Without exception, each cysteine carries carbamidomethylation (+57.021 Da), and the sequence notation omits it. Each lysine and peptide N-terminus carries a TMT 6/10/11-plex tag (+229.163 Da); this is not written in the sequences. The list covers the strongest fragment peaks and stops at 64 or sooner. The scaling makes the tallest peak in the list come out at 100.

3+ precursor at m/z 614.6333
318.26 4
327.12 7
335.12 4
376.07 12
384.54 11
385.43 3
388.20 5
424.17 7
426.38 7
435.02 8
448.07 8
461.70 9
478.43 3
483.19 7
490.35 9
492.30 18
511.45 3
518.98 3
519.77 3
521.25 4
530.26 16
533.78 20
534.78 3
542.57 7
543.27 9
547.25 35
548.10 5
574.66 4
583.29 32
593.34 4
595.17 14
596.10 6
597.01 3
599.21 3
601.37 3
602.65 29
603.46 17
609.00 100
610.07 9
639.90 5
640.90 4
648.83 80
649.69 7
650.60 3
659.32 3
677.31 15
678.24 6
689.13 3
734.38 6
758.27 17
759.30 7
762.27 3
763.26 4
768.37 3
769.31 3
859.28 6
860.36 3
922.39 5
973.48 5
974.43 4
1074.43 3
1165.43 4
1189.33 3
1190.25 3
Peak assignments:
- 335.12: y2
- 448.07: y3
- 758.27: y5
- 859.28: y6
- 973.48: y7
- 1074.43: y8
- 1189.33: y9
- 659.32: y10²⁺
- 424.17: b2
- 768.37: b5
- 384.54: b5²⁺
- 435.02: b6²⁺
- 492.30: b7²⁺
- 533.78: b8-H2O²⁺
- 595.17: y4 or y9²⁺
- 759.30: y5 iso1
- 860.36: y6 iso1
- 974.43: y7 iso1
Ranking: {"GHTQDTNTYFLCR": "very high"}
Molecular formula: C76[13C]4H121N22[15N]O25S; Monoisotopic mass: 1840.8729 Da; Error: +2.8 ppm; Share of listed intensity explained: 22%; Backbone bonds with an ion: 9 of 12; Organism: Mus musculus; Neutral mass: 1840.878 Da

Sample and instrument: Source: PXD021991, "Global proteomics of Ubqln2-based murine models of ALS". The study's record names Homo sapiens and Mus musculus. Sample details: material: hippocampus; tmt channels: Ubqln2 knockout and wild type littermates mixed; method: TMT10-plex SPS-MS3, Orbitrap Fusion; fraction: 3. Digestion of the proteins employed trypsin. Tandem mass spectra were obtained by CID. MS2 resolution: low (0.5 m/z tolerance).